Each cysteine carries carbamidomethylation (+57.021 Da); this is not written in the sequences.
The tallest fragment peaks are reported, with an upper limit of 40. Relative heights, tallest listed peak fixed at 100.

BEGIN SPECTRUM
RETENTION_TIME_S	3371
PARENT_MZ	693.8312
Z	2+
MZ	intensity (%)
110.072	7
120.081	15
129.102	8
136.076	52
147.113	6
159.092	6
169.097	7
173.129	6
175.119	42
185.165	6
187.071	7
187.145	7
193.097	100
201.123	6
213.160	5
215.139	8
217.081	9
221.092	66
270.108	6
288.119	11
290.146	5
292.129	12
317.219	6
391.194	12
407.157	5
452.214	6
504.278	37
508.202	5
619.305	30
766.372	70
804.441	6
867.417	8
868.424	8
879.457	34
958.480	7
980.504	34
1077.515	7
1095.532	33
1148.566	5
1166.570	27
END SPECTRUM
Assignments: 175.119 = y1 +R; 290.146 = y2 +D; 391.194 = y3 +T; 504.278 = y4 +L; 619.305 = y5 +D; 766.372 = y6 +F; 879.457 = y7 +L; 980.504 = y8 +T; 1095.532 = y9 +D; 1166.570 = y10 +A; 221.092 = b2 +GY; 292.129 = b3 +A; 407.157 = b4 +D; 508.202 = b5 +T; 1077.515 = y9-H2O; 1148.566 = y10-H2O; 193.097 = a2; 187.071 = internal-AD; 187.145 = internal-TL-CO; 215.139 = internal-TL; 217.081 = internal-DT; 270.108 = internal-ADT-H2O; 288.119 = internal-ADT; 120.081 = imm. F; 136.076 = imm. Y
Possible peptides:
  GYADTLFDLTDR (0.99)
Modified residues: none
Calculated mass: 1385.6463 Da
Error: +1.1 ppm
Protein's organism: Frankia alni
Order not shown by the fragments: G1-Y2

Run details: The sample was taken from Frankia alni ACN14a. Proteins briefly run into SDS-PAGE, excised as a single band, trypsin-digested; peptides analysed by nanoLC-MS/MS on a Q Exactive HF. Conditions of this sample: strain: ACN14a. Protease for the digest: trypsin.